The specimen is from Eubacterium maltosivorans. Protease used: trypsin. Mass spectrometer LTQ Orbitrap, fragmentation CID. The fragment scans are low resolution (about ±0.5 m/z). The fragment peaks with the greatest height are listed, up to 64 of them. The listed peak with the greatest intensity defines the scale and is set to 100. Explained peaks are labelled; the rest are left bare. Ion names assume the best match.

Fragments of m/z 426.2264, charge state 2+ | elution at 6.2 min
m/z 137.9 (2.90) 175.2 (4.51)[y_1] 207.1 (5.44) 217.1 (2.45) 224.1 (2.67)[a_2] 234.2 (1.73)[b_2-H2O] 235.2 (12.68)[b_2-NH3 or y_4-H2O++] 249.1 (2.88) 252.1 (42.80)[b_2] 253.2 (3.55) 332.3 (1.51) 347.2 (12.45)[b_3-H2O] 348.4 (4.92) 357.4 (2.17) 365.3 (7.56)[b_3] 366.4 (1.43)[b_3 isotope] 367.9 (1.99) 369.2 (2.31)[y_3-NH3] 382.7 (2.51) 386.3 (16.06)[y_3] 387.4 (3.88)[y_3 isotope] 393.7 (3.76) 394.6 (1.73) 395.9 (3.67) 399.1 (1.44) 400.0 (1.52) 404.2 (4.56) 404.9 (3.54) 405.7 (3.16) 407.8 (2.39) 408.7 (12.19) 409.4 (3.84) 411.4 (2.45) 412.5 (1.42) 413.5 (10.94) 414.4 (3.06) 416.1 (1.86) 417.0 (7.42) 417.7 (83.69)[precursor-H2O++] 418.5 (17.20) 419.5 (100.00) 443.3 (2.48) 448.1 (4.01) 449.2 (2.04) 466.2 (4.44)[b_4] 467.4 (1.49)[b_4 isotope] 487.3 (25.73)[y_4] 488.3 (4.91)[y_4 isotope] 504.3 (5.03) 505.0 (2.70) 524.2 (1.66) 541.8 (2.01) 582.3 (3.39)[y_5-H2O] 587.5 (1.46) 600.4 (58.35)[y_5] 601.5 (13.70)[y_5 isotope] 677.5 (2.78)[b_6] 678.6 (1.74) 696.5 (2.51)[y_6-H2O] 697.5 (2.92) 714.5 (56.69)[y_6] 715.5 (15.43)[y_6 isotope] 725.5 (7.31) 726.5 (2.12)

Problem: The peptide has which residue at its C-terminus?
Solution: The residue is arginine (R).

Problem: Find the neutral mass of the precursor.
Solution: 850.438 Da, found by subtracting 1.00728 from the m/z and multiplying the difference by 2.

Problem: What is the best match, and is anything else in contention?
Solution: HNLTPNR
Probability: 99%